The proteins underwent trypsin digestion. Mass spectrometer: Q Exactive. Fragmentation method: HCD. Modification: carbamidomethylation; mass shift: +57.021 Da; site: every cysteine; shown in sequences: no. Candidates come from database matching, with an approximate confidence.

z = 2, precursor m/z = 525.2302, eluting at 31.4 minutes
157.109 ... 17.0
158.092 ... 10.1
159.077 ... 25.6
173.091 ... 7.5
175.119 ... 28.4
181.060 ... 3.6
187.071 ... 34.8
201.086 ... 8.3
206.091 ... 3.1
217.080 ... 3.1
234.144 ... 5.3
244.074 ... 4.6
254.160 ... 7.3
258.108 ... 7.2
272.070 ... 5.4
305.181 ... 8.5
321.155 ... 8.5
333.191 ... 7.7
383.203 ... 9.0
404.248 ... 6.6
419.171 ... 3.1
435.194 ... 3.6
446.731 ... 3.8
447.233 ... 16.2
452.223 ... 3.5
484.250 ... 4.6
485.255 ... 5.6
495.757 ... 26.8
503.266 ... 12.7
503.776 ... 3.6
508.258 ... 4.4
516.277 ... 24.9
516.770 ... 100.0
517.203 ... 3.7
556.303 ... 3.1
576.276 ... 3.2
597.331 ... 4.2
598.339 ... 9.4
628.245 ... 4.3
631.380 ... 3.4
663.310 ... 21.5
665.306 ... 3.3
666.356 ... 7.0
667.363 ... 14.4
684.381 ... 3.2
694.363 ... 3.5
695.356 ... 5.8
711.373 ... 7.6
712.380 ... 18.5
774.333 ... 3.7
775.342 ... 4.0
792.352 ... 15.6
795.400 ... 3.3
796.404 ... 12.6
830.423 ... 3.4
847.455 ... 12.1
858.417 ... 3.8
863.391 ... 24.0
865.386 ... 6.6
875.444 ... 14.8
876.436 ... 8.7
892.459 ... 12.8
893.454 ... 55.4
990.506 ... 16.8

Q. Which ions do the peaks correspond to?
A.
y(2)+ +WK 333.19
y(3)+ +N 447.23
y(4)+ +E 576.28
y(5)+ +S 663.31
y(6)+ +E 792.35
y(7)+ +A 863.39
b(2)+ +GE 187.07
b(3)+ +A 258.11
y(6)-H2O+ 774.33
a(2)+ 159.08
int(SENW) 517.20

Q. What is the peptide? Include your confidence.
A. GEAESENWK
Confidence: 0.99
Next best: none in contention
Probable second peptide in the scan: RPETLNYR, 2+, precursor 524.78. Ions: y(1)+ 175.12, b(2)+ 254.16, b(3)+ 383.20, y(3)+ 452.22, b(4)+ 484.25, b(5)+ 597.33, y(5)+ 666.36, b(6)+ 711.37, y(6)+ 795.40